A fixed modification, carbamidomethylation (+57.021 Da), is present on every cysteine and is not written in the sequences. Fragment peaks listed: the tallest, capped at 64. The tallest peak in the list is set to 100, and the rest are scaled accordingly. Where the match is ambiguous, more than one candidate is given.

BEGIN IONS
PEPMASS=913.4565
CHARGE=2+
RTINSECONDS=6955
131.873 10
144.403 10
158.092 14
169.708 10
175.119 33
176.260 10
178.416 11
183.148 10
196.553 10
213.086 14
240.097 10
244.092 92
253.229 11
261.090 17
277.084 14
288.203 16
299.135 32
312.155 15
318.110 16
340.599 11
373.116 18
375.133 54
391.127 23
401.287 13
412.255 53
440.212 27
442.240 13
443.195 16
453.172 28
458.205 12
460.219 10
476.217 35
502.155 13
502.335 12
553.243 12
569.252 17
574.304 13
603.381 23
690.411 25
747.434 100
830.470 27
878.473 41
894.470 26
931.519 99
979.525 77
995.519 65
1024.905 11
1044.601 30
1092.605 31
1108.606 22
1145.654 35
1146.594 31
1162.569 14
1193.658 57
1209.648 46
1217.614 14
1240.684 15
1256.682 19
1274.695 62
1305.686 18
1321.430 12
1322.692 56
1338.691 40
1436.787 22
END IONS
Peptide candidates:
- GGEM[+15.9949]IETLTMGSTTLIR	80%
- GGEMIETLTM[+15.9949]GSTTLIR	20%
Protein: Fatty acid-binding protein, liver-type (Q4QY75)
Location: 105-121
Species: Sparus aurata
Precursor neutral mass: 1824.898 Da
Peak labels (top candidate): 158.09 is y1-NH3; 175.12 is y1; 244.09 is b3; 288.20 is y2; 373.12 is b4-H2O; 391.13 is b4; 401.29 is y3; 440.21 is b5-CH4SO; 502.34 is y4; 569.25 is b6-CH4SO; 603.38 is y5; 690.41 is y6; 747.43 is y7; 878.47 is y8; 979.53 is y9; 1092.61 is y10; 1193.66 is y11; 1305.69 is y12-NH3; 1322.69 is y12

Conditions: Sample source (organism): Sparus aurata. Digestion: trypsin. Instrument: Q Exactive.